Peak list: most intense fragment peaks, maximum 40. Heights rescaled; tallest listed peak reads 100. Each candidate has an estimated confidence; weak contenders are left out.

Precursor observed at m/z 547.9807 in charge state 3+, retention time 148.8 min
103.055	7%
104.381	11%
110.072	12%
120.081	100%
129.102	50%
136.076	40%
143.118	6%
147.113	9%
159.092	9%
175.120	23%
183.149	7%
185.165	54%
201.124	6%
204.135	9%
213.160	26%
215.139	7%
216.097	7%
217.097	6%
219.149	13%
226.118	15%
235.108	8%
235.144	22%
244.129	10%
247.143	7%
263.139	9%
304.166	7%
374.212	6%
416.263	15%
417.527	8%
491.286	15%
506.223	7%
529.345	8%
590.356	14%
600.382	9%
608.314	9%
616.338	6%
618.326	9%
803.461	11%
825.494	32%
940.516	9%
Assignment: LVVFDKDPQAIAVAR - 90%
Calculated monoisotopic mass: 1640.9250 Da; Explained intensity: 51%; Backbone bonds with an ion: 7 of 14; Neutral mass: 1640.920 Da; Order taken from the database: L1-V2, V3-K6, P8-Q9, A12-A14
What each peak is:
imm(F): 120.081
y(1): 175.120
a(2): 185.165
b(2): 213.160
internal VF-CO: 219.149
internal PQ: 226.118
internal DK: 244.129
internal VF: 247.143
y(4): 416.263
internal FDKD: 506.223
y(5): 529.345
y(6): 600.382
y(8): 825.494
y(9): 940.516

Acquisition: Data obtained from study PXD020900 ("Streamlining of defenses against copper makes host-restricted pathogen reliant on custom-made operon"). Taxon: Bordetella bronchiseptica. The study examines how Bordetella species cope with copper excess. Bacteria grown in Stainer-Scholte medium with or without 2 mM CuSO4 were analysed by shotgun proteomics of soluble and insoluble fractions to find copper-induced proteins. Sample details: material: cells; medium: Stainer-Scholte medium. Protein cleavage by trypsin. The mass spectrometer used for acquisition was Q Exactive.